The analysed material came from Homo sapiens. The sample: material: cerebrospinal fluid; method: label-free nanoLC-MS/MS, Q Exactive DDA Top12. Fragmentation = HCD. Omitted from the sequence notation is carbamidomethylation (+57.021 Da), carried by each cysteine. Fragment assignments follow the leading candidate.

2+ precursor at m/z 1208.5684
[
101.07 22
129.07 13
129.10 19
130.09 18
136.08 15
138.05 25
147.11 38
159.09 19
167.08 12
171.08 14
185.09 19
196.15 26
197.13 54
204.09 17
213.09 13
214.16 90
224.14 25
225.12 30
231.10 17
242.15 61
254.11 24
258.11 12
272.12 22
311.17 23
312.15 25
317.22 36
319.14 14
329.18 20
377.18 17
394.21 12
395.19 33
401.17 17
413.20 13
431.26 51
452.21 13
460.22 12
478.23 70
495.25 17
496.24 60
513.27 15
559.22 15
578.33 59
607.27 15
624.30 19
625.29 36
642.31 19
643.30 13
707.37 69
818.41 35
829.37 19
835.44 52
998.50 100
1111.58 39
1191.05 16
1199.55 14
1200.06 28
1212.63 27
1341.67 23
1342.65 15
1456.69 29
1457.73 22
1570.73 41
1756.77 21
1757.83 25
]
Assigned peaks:
| m/z | ion |
|---|---|
| 147.11 | y1 +K |
| 317.22 | y3 +GL |
| 431.26 | y4 +N |
| 578.33 | y5 +F |
| 707.37 | y6 +E |
| 835.44 | y7 +Q |
| 998.50 | y8 +Y |
| 1111.58 | y9 +L |
| 1212.63 | y10 +T |
| 1341.67 | y11 +E |
| 1456.69 | y12 +D |
| 1570.73 | y13 +N |
| 242.15 | b2 +QL |
| 329.18 | b3 +S |
| 129.10 | y1-H2O |
| 130.09 | y1-NH3 |
| 818.41 | y7-NH3 |
| 224.14 | b2-H2O |
| 225.12 | b2-NH3 |
| 311.17 | b3-H2O |
| 312.15 | b3-NH3 |
| 413.20 | b4-NH3 |
| 513.27 | b5-H2O |
| 642.31 | b6-H2O |
| 643.30 | b6-NH3 |
| 829.37 | b7-NH3 |
| 101.07 | a1 |
| 214.16 | a2 |
| 1200.06 | p-NH3++ |
| 213.09 | int. TE-H2O |
| 231.10 | int. TE |
| 258.11 | int. QE |
| 319.14 | int. FNG |
| 136.08 | Imm-Y |
| 159.09 | Imm-W |
Proposed sequence: QLSTTEWNDETLYQEFNGLK, high, 99%
Modified residues: none; Monoisotopic mass: 2415.1230 Da; Error: -0.3 ppm; Share of listed intensity explained: 63%; Backbone bonds with an ion: 14 of 19; From protein: Chitotriosidase-1 (CHIT1, Q13231); Species: Homo sapiens; Order not fixed by the main ion series: Q1-L2, T4-W7, G18-L19